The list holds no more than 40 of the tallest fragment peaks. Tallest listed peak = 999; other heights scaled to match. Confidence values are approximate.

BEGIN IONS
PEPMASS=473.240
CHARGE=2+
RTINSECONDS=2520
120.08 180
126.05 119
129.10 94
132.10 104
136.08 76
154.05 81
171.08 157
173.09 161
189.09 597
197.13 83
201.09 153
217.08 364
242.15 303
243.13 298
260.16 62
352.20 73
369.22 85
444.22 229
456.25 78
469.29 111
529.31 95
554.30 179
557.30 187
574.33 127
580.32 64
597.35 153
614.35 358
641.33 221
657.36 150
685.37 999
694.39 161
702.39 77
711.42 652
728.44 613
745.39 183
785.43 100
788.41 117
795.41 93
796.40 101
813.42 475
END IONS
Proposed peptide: AEMPEKGAL
Conf.: 90%
Mods: none
Chemical formula: C40H68N10O14S
Theoretical neutral mass: 944.4637 Da
Residues the ladder does not order: A1-E2, P4-K6, G7-A8
Peak labels:
| m/z | ion |
|---|---|
| 614.35 | y6 |
| 242.15 | y3-H2O |
| 745.39 | y7 |
| 173.09 | a2 |
| 201.09 | b2 |
| 132.10 | y1 |
| 260.16 | y3 |

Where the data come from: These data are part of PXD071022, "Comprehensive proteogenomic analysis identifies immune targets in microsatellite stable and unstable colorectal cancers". Species: Homo sapiens. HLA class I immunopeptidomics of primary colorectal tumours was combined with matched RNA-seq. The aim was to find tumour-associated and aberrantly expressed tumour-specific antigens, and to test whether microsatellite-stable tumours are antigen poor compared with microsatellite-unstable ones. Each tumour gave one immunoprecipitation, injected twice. Sample details: material: primary tumor tissue (colon); clinical group: colorectal adenocarcinoma; extract: HLA class I peptides (W6/32 immunoprecipitation). These are peptides measured without any protease digest. Measurements were performed with Orbitrap Ascend as the instrument.